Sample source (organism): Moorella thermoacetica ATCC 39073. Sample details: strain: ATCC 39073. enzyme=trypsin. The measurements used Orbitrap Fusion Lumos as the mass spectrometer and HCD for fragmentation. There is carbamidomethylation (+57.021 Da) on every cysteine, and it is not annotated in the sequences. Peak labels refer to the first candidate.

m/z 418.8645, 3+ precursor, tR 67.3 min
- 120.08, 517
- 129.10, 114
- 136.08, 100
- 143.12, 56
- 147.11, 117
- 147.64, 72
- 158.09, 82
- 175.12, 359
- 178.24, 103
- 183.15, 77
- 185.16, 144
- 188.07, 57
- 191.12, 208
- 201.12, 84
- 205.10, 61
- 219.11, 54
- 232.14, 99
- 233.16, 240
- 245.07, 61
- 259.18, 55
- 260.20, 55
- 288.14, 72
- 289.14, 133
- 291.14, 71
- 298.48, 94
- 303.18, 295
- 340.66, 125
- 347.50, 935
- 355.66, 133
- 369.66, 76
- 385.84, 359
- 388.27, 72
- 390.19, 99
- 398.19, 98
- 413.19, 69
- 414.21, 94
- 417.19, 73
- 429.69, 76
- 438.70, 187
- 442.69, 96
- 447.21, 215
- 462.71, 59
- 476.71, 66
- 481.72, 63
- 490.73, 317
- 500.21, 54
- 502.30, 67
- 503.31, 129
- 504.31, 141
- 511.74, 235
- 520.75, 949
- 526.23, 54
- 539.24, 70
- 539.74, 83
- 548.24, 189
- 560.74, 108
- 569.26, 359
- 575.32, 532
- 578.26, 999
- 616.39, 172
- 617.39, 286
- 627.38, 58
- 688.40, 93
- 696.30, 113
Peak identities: [(120.08, "immonium F"), (158.09, "y1-NH3"), (175.12, "y1"), (232.14, "y2"), (298.48, "y8 3+"), (303.18, "y3"), (340.66, "y6 2+"), (347.50, "y9 3+"), (385.84, "y10 3+"), (390.19, "y7 2+"), (413.19, "precursor-NH3 3+"), (438.70, "y8-NH3 2+"), (447.21, "y8 2+"), (511.74, "y9-H2O 2+"), (520.75, "y9 2+"), (569.26, "y10-H2O 2+"), (578.26, "y10 2+")]
Peptide: VDFNVPLEAGR plus a calcium ion in place of two protons (+37.947 Da), site not determined - 90%
Neutral mass: 1253.572 Da